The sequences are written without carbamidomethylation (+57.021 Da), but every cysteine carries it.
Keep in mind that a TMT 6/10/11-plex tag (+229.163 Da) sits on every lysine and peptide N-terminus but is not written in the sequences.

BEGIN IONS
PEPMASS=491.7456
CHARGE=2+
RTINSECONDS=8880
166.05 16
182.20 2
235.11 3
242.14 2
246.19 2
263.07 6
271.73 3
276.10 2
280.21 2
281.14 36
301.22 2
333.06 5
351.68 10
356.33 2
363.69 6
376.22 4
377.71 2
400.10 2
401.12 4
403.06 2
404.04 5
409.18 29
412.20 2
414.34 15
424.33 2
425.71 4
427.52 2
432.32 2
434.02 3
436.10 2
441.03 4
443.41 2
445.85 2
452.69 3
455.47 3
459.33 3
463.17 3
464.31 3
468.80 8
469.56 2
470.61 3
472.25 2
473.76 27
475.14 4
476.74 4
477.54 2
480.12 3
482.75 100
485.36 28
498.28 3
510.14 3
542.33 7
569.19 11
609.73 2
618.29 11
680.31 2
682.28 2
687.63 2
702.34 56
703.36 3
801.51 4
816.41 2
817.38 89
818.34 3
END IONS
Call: ALAGCDF [very high, 99%]
Mods: only the fixed ones; Calculated monoisotopic mass: 981.4793 Da; Matched intensity: 65%; Bonds covered: 6 of 6; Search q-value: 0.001; Protein: Transaldolase (Taldo1, Q9EQS0); Position in protein: 246-252; Taxon: Rattus norvegicus
Ion assignments:
y1	166.05
y2-H2O	263.07
y2	281.14
b1	301.22
b2	414.34
y3	441.03
y4-H2O	480.12
parent-H2O^2+	482.75
b3	485.36
b4	542.33
y5	569.19
y6	682.28
b5	702.34
b5 iso1	703.36
b6	817.38
b6 iso1	818.34

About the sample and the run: The sample is from Rattus norvegicus. Peptides were produced with trypsin as the protease. The measurements used Orbitrap Fusion Lumos as the mass spectrometer and CID for fragmentation. Fragment tolerance: 0.5 m/z.